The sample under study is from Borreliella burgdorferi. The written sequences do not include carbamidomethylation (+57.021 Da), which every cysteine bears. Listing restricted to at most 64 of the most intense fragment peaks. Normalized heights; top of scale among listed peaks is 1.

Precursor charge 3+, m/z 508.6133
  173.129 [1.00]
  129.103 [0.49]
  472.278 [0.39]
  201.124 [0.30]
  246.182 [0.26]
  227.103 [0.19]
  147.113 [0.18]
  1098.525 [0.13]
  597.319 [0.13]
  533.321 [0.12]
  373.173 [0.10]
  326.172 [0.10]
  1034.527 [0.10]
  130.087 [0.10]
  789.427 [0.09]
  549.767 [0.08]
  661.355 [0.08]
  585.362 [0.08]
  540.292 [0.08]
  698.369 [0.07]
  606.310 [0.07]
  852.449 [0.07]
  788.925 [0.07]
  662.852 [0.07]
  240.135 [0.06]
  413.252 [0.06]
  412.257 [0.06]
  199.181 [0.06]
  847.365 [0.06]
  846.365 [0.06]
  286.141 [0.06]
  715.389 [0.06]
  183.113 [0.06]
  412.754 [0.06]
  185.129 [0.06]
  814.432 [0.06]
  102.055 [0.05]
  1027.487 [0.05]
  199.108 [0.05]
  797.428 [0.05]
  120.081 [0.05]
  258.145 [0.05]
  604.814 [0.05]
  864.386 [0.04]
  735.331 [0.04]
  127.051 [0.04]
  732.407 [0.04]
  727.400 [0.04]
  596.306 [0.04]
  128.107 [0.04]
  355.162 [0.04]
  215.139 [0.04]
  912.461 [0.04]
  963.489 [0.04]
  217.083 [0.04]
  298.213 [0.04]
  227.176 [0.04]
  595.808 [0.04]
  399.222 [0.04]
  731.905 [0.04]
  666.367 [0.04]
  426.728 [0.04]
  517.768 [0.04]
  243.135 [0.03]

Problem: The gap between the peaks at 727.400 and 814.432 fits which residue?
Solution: They sit 87.032 apart, and that matches serine (S) (residue mass 87.032).

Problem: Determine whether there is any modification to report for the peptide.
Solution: Yes, namely oxidation on M11.

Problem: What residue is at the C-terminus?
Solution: Lysine (K)

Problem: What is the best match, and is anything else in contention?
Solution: KALIADDSLFM(ox)RK - almost certain, 99%

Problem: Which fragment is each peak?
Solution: 147.11 (y1), 597.32 (y4), 797.43 (y6), 399.22 (y6²⁺), 912.46 (y7), 1027.49 (y8), 1098.53 (y9), 549.77 (y9²⁺), 606.31 (y10²⁺), 662.85 (y11²⁺), 698.37 (y12²⁺), 727.40 (b7), 814.43 (b8), 129.10 (y1-H2O), 130.09 (y1-NH3), 533.32 (y4-CH4SO), 963.49 (y8-CH4SO), 1034.53 (y9-CH4SO), 517.77 (y9-CH4SO²⁺), 666.37 (y12-CH4SO²⁺), 183.11 (b2-NH3), 120.08 (immonium F)

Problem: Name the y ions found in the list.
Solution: y1, y4, y6, y7, y8, y9, y10, y11 and y12.